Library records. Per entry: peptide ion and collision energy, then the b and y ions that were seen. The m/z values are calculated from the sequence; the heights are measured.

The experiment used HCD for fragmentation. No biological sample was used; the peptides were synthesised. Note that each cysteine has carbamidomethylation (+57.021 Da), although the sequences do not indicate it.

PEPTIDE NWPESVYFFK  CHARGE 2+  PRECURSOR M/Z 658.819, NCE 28
147.113 / 10 "y1"
294.181 / 20 "y2"
301.130 / 180 "b2"
441.250 / 30 "y3"
508.758 / 260 "y8²⁺"
601.798 / 20 "y9²⁺"
604.313 / 40 "y4"
703.381 / 10 "y5"
790.413 / 60 "y6"
919.456 / 40 "y7"
1016.509 / 1000 "y8"

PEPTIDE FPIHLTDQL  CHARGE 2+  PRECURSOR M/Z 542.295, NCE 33
132.102 / 700 "y1"
245.128 / 200 "b2"
260.160 / 90 "y2"
304.681 / 20 "b5²⁺"
355.205 / 90 "b6²⁺"
358.213 / 60 "b3"
375.187 / 30 "y3"
412.719 / 550 "b7²⁺"
476.235 / 20 "y4"
476.748 / 100 "b8²⁺"
495.271 / 510 "b4"
589.319 / 20 "y5"
608.355 / 490 "b5"
709.403 / 260 "b6"
726.378 / 100 "y6"
824.430 / 1000 "b7"
839.462 / 80 "y7"
936.515 / 170 "y8"
952.489 / 530 "b8"

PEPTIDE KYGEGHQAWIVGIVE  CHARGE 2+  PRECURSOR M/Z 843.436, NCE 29
148.060 / 90 "y1"
247.129 / 430 "y2"
292.166 / 10 "b2"
360.213 / 20 "y3"
400.688 / 10 "b7²⁺"
417.234 / 30 "y4"
436.206 / 60 "b8²⁺"
478.230 / 20 "b4"
516.303 / 60 "y5"
529.246 / 520 "b9²⁺"
535.251 / 20 "b5"
585.788 / 400 "b10²⁺"
629.387 / 10 "y6"
635.322 / 260 "b11²⁺"
663.833 / 1000 "b12²⁺"
669.346 / 30 "y12²⁺"
672.310 / 50 "b6"
697.857 / 20 "y13²⁺"
720.375 / 460 "b13²⁺"
769.909 / 120 "b14²⁺"
800.369 / 50 "b7"
871.406 / 110 "b8"
1057.485 / 120 "b9"
1170.569 / 130 "b10"
1269.637 / 80 "b11"
1326.659 / 80 "b12"
1439.743 / 30 "b13"

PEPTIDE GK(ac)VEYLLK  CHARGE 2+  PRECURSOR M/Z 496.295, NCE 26
147.113 / 130 "y1"
228.134 / 780 "b2"
260.197 / 180 "y2"
327.203 / 150 "b3"
373.281 / 80 "y3"
456.245 / 20 "b4"
467.784 / 80 "y7²⁺"
536.344 / 130 "y4"
619.309 / 20 "b5"
665.387 / 410 "y5"
732.393 / 40 "b6"
764.455 / 1000 "y6"
845.477 / 20 "b7"

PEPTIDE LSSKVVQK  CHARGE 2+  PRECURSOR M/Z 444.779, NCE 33
147.113 / 850 "y1"
201.123 / 310 "b2"
275.171 / 200 "y2"
344.721 / 220 "y6²⁺"
374.240 / 460 "y3"
388.237 / 1000 "y7²⁺"
473.308 / 300 "y4"
688.435 / 620 "y6"
775.467 / 950 "y7"

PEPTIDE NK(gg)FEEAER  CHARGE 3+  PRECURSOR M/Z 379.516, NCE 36
175.119 / 1000 "y1"
304.162 / 340 "y2"
357.188 / 270 "b2"
375.199 / 810 "y3"
504.241 / 830 "y4"
633.284 / 460 "y5"
762.342 / 30 "b5"
780.352 / 260 "y6"

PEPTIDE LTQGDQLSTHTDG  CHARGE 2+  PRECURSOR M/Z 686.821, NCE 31
191.066 / 40 "y2"
215.139 / 440 "b2"
292.114 / 100 "y3"
343.198 / 40 "b3"
400.219 / 70 "b4"
429.173 / 450 "y4"
515.246 / 90 "b5"
530.221 / 270 "y5"
541.267 / 20 "b10²⁺"
579.755 / 380 "y11²⁺"
617.253 / 890 "y6"
630.279 / 230 "y12²⁺"
643.305 / 70 "b6"
649.305 / 30 "b12²⁺"
730.337 / 410 "y7"
756.389 / 40 "b7"
858.395 / 180 "y8"
973.422 / 180 "y9"
1030.444 / 1000 "y10"
1081.527 / 20 "b10"
1158.502 / 250 "y11"
1259.550 / 100 "y12"

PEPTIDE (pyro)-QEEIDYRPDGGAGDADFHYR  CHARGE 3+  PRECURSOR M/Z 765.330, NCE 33
175.119 / 280 "y1"
238.124 / 110 "y3²⁺"
241.082 / 600 "b2"
311.658 / 190 "y4²⁺"
338.182 / 340 "y2"
369.172 / 100 "y5²⁺"
370.124 / 390 "b3"
404.690 / 170 "y6²⁺"
462.204 / 50 "y7²⁺"
475.241 / 280 "y3"
483.209 / 70 "b4"
490.715 / 140 "y8²⁺"
526.233 / 30 "y9²⁺"
583.255 / 30 "y11²⁺"
598.235 / 40 "b5"
622.310 / 850 "y4"
689.295 / 180 "y13²⁺"
737.337 / 320 "y5"
767.345 / 180 "y14²⁺"
808.374 / 480 "y6"
848.877 / 1000 "y15²⁺"
906.390 / 900 "y16²⁺"
917.400 / 180 "b7"
923.401 / 140 "y7"
962.932 / 150 "y17²⁺"
980.422 / 320 "y8"
1027.454 / 40 "y18²⁺"
1051.459 / 50 "y9"
1108.481 / 50 "y10"
1129.480 / 90 "b9"
1165.502 / 300 "y11"
1186.501 / 30 "b10"
1243.523 / 100 "b11"
1280.529 / 70 "y12"
1314.560 / 40 "b12"
1377.582 / 120 "y13"
1486.608 / 50 "b14"

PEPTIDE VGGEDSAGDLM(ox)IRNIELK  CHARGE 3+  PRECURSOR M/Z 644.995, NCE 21
147.113 / 20 "y1"
157.097 / 210 "b2"
214.119 / 70 "b3"
260.197 / 120 "y2"
343.161 / 190 "b4"
458.188 / 140 "b5"
545.220 / 50 "b6"
573.339 / 110 "y9²⁺"
616.257 / 80 "b7"
630.853 / 40 "y10²⁺"
659.363 / 490 "y11²⁺"
694.882 / 300 "y12²⁺"
738.398 / 470 "y13²⁺"
788.306 / 40 "b9"
795.911 / 760 "y14²⁺"
837.394 / 130 "b16²⁺"
860.433 / 150 "y15²⁺"
888.943 / 610 "y16²⁺"
893.936 / 20 "b17²⁺"
917.454 / 1000 "y17²⁺"

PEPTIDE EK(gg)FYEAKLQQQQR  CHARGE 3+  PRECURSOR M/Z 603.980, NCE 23
175.119 / 30 "y1"
303.178 / 20 "y2"
344.180 / 20 "y5²⁺"
372.188 / 200 "b2"
400.722 / 70 "y6²⁺"
431.236 / 40 "y3"
464.770 / 80 "y7²⁺"
500.288 / 390 "y8²⁺"
505.751 / 10 "b7²⁺"
519.256 / 70 "b3"
559.295 / 100 "y4"
562.293 / 30 "b8²⁺"
564.810 / 210 "y9²⁺"
626.322 / 30 "b9²⁺"
646.341 / 450 "y10²⁺"
682.320 / 10 "b4"
687.353 / 90 "y5"
719.875 / 1000 "y11²⁺"
800.437 / 70 "y6"
811.362 / 30 "b5"
840.944 / 10 "y12²⁺"
882.399 / 20 "b6"

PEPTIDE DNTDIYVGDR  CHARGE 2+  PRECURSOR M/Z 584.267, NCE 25
175.119 / 70 "y1"
230.077 / 410 "b2"
290.146 / 20 "y2"
331.125 / 120 "b3"
347.167 / 410 "y3"
361.695 / 10 "y6²⁺"
446.152 / 270 "b4"
446.236 / 310 "y4"
469.733 / 20 "y8²⁺"
559.236 / 120 "b5"
609.299 / 1000 "y5"
722.299 / 40 "b6"
722.383 / 390 "y6"
821.368 / 30 "b7"
837.410 / 440 "y7"
938.458 / 390 "y8"

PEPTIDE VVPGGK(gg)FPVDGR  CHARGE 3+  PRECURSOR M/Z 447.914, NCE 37
175.119 / 110 "y1"
199.144 / 130 "b2"
232.140 / 1000 "y2"
272.148 / 150 "y5²⁺"
347.167 / 410 "y3"
446.236 / 240 "y4"
466.751 / 30 "y7²⁺"
543.289 / 960 "y5"
572.299 / 70 "y10²⁺"
690.357 / 340 "y6"
932.495 / 60 "y7"
989.516 / 90 "y8"
1046.538 / 240 "y9"